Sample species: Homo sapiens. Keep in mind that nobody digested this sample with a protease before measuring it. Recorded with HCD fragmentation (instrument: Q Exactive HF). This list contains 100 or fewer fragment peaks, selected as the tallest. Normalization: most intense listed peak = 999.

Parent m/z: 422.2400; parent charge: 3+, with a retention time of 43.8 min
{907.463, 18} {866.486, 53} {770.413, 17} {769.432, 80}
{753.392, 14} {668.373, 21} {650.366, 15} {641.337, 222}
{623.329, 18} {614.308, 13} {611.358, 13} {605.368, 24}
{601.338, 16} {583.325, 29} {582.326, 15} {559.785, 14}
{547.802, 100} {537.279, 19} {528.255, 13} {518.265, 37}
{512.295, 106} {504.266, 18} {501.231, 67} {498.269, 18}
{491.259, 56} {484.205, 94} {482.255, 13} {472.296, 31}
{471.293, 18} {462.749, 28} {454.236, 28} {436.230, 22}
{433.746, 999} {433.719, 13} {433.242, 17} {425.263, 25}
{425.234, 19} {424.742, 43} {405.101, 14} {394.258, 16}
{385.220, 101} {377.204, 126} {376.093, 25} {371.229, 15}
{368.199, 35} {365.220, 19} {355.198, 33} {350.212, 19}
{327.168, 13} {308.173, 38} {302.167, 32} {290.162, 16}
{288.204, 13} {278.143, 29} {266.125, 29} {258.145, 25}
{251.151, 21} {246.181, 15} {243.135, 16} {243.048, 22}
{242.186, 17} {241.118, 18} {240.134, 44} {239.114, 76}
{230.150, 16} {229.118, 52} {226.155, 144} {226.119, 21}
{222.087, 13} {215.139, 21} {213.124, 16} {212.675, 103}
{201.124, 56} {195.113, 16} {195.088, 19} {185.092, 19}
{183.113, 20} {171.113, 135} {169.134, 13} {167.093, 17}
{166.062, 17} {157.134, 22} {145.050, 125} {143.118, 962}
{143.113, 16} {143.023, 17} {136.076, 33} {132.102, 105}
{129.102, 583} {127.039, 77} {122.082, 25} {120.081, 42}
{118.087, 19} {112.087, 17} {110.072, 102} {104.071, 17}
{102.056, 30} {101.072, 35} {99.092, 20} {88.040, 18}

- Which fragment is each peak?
  132.102 → y1 +L
288.204 → y2 +R
425.263 → y3 +H
512.295 → y4 +S
641.337 → y5 +E
769.432 → y6 +K
385.220 → y6++
866.486 → y7 +P
433.746 → y7++
491.259 → y8++ +D
547.802 → y9++ +I
171.113 → b2 +GI
623.329 → y5-H2O
424.742 → y7-H2O++
425.234 → y7-NH3++
482.255 → y8-H2O++
143.118 → a2
201.124 → int. ID-CO
226.155 → int. PK
229.118 → int. ID
355.198 → int. PKE
88.040 → imm(D)
102.056 → imm(E)
110.072 → imm(H)
112.087 → imm(R-NH3)

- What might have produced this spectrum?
  GIIDPKESHRL, 0.99
Probable second peptide in the scan: KEENVGLHQTL, charge 3, m/z 423.23; its peaks: b2 258.145, y4 498.269, b4 501.231, y6 668.373, b8 907.463